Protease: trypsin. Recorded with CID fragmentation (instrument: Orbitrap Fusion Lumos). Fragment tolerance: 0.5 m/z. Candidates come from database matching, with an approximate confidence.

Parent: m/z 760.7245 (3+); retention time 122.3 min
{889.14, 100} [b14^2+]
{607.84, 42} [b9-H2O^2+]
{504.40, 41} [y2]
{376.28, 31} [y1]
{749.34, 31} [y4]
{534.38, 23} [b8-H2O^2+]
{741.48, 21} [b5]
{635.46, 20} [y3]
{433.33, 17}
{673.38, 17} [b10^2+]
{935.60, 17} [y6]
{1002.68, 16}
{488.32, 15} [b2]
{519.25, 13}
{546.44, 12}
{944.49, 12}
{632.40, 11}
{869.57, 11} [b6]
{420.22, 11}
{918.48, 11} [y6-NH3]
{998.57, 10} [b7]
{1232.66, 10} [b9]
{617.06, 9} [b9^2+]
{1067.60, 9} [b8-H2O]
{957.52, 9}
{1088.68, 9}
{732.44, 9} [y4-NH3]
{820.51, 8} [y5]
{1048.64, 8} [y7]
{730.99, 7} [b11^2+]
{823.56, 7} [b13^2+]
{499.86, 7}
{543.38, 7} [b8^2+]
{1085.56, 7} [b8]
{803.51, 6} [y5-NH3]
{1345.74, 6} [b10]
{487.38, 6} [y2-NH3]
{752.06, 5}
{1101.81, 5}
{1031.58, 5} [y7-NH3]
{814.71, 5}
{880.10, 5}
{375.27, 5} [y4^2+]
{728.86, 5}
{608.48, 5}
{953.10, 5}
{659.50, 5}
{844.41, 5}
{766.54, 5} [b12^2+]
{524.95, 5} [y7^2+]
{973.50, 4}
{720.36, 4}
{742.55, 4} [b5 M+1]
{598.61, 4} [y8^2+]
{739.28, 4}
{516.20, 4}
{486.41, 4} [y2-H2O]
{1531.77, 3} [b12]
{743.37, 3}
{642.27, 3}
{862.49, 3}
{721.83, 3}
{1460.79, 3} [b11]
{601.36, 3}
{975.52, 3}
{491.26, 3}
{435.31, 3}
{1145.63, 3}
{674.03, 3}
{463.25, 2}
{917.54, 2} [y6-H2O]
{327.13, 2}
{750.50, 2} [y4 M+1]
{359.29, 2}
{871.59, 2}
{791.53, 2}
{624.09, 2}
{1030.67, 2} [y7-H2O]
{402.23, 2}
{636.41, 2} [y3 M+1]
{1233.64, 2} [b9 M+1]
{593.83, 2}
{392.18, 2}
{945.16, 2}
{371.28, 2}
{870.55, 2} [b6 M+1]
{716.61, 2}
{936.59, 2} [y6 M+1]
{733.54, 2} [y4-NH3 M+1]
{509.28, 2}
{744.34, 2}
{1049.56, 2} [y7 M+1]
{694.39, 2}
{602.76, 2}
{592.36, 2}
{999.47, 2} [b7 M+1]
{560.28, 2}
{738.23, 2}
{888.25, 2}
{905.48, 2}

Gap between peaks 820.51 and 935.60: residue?
Subtraction gives 115.09, which matches the residue mass of aspartate (D) (115.03).

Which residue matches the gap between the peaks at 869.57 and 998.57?
The gap amounts to 129.00; the matching residue is glutamate (E) at residue mass 129.04.

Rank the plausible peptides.
  (+229.16)-EEPGVQESFLDANMQK(+229.16), 0.99

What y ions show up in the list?
y1, y2, y3, y4, y5, y6, y7 and y8.

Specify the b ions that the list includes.
b2, b5, b6, b7, b8, b9, b10, b11, b12, b13 and b14.

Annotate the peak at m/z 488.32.
m/z 488.32, ion b2, the first 2 residues (EE), charge 1+.

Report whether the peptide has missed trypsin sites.
No, none.